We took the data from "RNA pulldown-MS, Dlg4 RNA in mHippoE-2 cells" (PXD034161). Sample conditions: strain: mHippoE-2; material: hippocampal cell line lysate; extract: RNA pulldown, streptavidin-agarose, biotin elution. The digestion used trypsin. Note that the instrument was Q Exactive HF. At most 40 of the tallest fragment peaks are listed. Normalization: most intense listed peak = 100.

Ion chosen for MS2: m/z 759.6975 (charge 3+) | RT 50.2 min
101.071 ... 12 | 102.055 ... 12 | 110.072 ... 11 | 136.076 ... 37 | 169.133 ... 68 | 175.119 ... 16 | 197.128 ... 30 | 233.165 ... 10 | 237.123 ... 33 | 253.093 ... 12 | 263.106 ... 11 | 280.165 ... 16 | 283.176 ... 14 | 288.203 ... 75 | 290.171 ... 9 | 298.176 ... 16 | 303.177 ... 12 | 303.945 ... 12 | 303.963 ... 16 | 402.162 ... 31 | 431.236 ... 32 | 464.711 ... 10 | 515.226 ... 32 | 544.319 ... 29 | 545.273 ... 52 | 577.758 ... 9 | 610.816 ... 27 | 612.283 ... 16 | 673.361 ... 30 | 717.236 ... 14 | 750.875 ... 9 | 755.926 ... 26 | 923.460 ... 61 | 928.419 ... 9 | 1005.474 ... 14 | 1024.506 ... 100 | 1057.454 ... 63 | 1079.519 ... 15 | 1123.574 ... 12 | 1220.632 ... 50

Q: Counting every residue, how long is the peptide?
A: The peptide is 19 residues long.

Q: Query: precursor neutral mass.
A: The calculation (m/z − 1.00728) × 3 returns 2276.071 Da.

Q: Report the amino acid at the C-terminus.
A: Arginine, i.e. R.

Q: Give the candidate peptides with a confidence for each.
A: VYHDPSTQEPVTYSQ[Deamidated]LQQR
Confidence in the match: very high, 99%

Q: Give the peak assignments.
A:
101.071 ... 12 imm(Q) | 102.055 ... 12 imm(E) | 110.072 ... 11 imm(H) | 136.076 ... 37 imm(Y) | 169.133 ... 68 int. PV-CO | 175.119 ... 16 y(1)+ | 197.128 ... 30 int. PV | 233.165 ... 10 none | 237.123 ... 33 none | 253.093 ... 12 int. HD | 263.106 ... 11 none | 280.165 ... 16 int. PVT-H2O | 283.176 ... 14 none | 288.203 ... 75 none | 290.171 ... 9 none | 298.176 ... 16 int. PVT | 303.177 ... 12 y(2)+ | 303.945 ... 12 none | 303.963 ... 16 none | 402.162 ... 31 none | 431.236 ... 32 y(3)+ | 464.711 ... 10 b(8)++ | 515.226 ... 32 b(4)+ | 544.319 ... 29 y(4)+ | 545.273 ... 52 none | 577.758 ... 9 b(10)++ | 610.816 ... 27 y(10)++ | 612.283 ... 16 b(5)+ | 673.361 ... 30 y(5)+ | 717.236 ... 14 none | 750.875 ... 9 none | 755.926 ... 26 none | 923.460 ... 61 y(7)+ | 928.419 ... 9 b(8)+ | 1005.474 ... 14 none | 1024.506 ... 100 y(8)+ | 1057.454 ... 63 b(9)+ | 1079.519 ... 15 none | 1123.574 ... 12 y(9)+ | 1220.632 ... 50 y(10)+